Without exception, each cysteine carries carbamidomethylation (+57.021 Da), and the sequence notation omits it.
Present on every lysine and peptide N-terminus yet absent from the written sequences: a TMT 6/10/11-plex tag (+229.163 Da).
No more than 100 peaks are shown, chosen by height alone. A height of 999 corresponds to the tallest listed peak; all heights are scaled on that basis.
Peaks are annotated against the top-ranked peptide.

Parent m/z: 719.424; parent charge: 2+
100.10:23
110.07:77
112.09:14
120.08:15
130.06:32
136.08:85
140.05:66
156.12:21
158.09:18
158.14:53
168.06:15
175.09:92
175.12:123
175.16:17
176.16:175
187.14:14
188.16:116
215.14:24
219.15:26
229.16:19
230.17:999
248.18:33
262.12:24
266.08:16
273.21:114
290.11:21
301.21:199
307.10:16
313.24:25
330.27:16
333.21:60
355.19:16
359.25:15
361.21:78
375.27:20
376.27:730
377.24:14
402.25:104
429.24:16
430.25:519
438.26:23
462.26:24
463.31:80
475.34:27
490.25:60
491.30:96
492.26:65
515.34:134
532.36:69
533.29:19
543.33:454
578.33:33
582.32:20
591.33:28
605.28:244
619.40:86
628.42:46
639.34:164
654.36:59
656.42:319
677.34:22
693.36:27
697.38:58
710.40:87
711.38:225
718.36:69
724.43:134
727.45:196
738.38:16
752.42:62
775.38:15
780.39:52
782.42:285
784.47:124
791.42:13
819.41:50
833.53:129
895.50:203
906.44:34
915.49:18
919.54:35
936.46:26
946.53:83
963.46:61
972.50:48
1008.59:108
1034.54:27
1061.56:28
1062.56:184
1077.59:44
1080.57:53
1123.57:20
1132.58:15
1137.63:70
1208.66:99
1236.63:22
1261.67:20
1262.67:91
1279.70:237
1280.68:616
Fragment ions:
- Y immonium, 136.08
- cleaved tag, 230.17
- a1, 273.21
- b1, 301.21
- y1-NH3, 359.25
- y1, 376.27
- a2, 402.25
- b2, 430.25
- y2, 491.30
- a3, 515.34
- b3, 543.33
- a4, 628.42
- y3, 654.36
- b4, 656.42
- y4, 711.38
- b5, 727.45
- y5, 782.42
- b6, 784.47
- y6, 895.50
- y7, 1008.59
- b8, 1062.56
- y8, 1137.63
Candidate: AEIIAGYDK (confidence 0.99)
Modified residues: only the fixed ones
Molecular formula: C60[13C]8H110N12[15N]2O19
Explained intensity: 54%
Bond coverage: 8 of 8
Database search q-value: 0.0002
Source protein: VPS10 domain-containing protein (NEMVEDRAFT_v1g242499, A7S315)
Residues: 236-244
Organism: Nematostella vectensis
Order taken from the database: none

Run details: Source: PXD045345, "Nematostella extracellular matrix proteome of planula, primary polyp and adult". The sample was sourced from Nematostella vectensis. Mesoglea decellularized with N-lauryl-sarcosinate and water washes; proteins solubilized in 1 M DTT at 90 °C, TCA precipitated, SP3 trypsin digestion, TMT10plex labelling pooled as TMT9plex, offline high pH RP fractionation, LC-MS/MS on Q Exactive. Proteins were digested with trypsin. Spectra were acquired on Q Exactive.